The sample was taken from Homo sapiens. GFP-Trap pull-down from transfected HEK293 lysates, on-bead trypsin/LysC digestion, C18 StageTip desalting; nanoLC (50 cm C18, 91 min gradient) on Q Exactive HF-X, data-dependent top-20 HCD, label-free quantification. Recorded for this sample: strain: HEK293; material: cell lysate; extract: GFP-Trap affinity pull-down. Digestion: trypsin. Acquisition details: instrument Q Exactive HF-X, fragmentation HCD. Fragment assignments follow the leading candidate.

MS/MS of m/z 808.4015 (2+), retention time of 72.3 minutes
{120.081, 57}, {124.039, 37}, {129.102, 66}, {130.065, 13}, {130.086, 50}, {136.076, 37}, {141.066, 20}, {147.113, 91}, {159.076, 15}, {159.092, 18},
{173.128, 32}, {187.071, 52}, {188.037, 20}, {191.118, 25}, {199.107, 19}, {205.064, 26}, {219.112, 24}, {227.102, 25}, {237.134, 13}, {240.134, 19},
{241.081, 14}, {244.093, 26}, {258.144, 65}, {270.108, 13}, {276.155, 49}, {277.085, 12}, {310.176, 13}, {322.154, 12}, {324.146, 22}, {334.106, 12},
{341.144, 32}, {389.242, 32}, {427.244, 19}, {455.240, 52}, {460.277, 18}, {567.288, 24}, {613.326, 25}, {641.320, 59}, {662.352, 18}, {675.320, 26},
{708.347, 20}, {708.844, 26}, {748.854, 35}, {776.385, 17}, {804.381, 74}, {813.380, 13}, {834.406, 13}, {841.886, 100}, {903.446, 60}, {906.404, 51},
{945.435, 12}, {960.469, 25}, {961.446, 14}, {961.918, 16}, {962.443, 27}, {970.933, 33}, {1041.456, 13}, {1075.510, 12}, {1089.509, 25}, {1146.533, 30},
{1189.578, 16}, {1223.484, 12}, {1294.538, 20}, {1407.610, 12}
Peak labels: {"y1+ +K": 147.113, "y2+ +Y": 310.176, "y6+": 834.406, "y9+ +NIQ": 1189.578, "y11++ +PE": 708.347, "y1-H2O+": 129.102, "y1-NH3+": 130.086, "y7-NH3+": 945.435, "a2+": 173.128, "F immonium": 120.081, "Y immonium": 136.076, "y11++ M+1": 708.844}
Peptide call: SLPENIQFDVYYK
Confidence in the match: 90%
PTMs: none | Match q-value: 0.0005 | From protein: Amyloid protein-binding protein 2 (APPBP2, Q92624) | Protein positions: 34-46 | Observed mass: 1614.788 Da | Order taken from the database: S1-L2, P3-E4, N5-Q7, F8-Y11
Another precursor seems to contribute: AFVHWYVGEGM[+15.9949]EEGEFSEAREDMAALEK/4 at m/z 809.11, with b2+ 219.112, y2+ 276.155, y3+ 389.242, b4+ 455.240, y4+ 460.277, b5+ 641.320, y6+ 662.352, b6+ 804.381, b7+ 903.446, b8+ 960.469, b9+ 1089.509, b10+ 1146.533